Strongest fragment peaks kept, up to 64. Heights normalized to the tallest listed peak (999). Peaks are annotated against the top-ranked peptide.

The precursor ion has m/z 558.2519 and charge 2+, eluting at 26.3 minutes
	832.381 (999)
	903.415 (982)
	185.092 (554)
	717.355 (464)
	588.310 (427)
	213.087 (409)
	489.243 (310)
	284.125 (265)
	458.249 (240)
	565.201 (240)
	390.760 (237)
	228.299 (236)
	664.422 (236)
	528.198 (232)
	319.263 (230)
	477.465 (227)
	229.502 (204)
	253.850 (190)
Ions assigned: y7 = 832.381 | y8 = 903.415 | a2 = 185.092 | y6 = 717.355 | y5 = 588.310 | b2 = 213.087 | y4 = 489.243 | b3 = 284.125 | b5 = 528.198
Hits:
1) DPADEVNAER, probability 99%
PTMs: none
Molecular formula: C44H70N14O20
Precursor mass error: +0.1 ppm
Bond coverage: 5 of 9
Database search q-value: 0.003
Protein: Ysc84 actin-binding domain-containing protein (CT2216, Q8KAE7)
Residues: 41-50
Observed mass: 1114.489 Da

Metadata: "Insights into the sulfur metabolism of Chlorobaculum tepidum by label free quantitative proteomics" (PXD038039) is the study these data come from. Origin (species): Chlorobaculum tepidum TLS. Conditions of this sample: material: extracellular sulfur globules; time: 20 hours post incubation. Digestion: trypsin. Fragmentation = HCD.